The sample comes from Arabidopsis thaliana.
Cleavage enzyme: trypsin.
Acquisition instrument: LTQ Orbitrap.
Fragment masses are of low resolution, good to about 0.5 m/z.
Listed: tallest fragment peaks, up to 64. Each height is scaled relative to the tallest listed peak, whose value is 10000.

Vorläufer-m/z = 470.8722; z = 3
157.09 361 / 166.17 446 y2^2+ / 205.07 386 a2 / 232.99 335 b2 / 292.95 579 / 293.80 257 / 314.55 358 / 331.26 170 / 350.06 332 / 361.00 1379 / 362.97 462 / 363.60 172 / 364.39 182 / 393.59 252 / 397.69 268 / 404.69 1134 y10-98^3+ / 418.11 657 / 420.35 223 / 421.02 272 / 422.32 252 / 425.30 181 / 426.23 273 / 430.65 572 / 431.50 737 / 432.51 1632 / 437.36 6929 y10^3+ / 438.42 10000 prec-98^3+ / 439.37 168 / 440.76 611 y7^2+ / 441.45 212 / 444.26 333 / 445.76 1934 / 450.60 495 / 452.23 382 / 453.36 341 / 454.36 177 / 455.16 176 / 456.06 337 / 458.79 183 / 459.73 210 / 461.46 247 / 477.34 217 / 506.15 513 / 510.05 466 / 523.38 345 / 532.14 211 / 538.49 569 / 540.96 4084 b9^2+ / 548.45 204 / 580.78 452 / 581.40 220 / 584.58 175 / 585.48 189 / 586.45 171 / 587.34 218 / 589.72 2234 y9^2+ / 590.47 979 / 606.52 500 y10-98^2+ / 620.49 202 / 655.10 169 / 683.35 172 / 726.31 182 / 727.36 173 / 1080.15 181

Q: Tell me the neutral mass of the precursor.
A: Mass (neutral) 1409.595 Da, computed as (m/z − 1.00728) × 3.

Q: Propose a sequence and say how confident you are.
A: TMS[+79.9663]MSHLPDRR
Match probability: 98%

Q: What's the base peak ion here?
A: m/z 438.42 is assigned as prec-98^3+, that is, the whole peptide after loss of phosphoric acid.

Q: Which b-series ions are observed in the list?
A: b2 and b9.

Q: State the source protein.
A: AT5g41810/K16L22_9 (At5g41810, Q9FJ33), residues 153 to 163; the same sequence is also encoded elsewhere (other genes: 4).

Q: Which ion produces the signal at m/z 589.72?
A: The ion observed at m/z 589.72 is y9^2+. It represents the last 9 residues (SMSHLPDRR), charge 2+.